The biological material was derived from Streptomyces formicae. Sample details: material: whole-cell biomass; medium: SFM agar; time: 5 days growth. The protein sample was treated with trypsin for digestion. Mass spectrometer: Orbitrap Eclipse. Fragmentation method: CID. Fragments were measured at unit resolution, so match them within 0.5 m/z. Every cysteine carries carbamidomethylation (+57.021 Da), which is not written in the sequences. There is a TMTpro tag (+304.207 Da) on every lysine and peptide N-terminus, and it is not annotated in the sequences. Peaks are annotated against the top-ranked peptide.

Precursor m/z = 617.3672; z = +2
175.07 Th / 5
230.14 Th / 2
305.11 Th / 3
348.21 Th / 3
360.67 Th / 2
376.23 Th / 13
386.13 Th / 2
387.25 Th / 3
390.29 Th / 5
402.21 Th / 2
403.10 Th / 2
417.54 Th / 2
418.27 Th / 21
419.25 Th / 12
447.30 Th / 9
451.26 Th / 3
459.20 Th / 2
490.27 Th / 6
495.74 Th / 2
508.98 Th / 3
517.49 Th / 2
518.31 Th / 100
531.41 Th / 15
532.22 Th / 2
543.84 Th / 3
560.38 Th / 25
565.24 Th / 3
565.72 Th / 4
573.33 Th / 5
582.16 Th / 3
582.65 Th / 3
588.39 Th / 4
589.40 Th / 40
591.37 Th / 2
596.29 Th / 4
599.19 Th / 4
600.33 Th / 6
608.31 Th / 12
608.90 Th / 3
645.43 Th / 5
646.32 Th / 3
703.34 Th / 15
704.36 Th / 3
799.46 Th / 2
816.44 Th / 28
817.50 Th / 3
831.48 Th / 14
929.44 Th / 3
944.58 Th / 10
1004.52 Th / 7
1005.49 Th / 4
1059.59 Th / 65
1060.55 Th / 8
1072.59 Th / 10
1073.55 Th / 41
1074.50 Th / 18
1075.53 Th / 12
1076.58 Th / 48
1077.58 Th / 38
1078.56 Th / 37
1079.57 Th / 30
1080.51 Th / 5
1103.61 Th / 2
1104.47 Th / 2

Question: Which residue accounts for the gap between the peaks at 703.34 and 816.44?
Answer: Gap of 113.10 observed, consistent with residue mass 113.08 for leucine or isoleucine (L/I).

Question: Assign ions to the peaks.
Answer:
175.07	y1
589.40	y4
703.34	y6
816.44	y7
418.27	b1
531.41	b2
588.39	b3
645.43	b4
831.48	b5
944.58	b6
1059.59	b7
386.13	y3-NH3
390.29	a1
560.38	a3
608.31	precursor-H2O++
532.22	b2 13C
704.36	y6 13C
817.50	y7 13C
1060.55	b7 13C

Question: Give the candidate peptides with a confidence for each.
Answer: LIGGWIDR [0.99]

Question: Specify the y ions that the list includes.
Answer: y1, y4, y6 and y7.

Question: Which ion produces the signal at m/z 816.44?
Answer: That peak, m/z 816.44, is y7: the last 7 residues (IGGWIDR), charge 1+.

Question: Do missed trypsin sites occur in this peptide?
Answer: No.

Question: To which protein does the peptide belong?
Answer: Exodeoxyribonuclease 7 large subunit (xseA, A0A291QFH6), residues 19 to 26.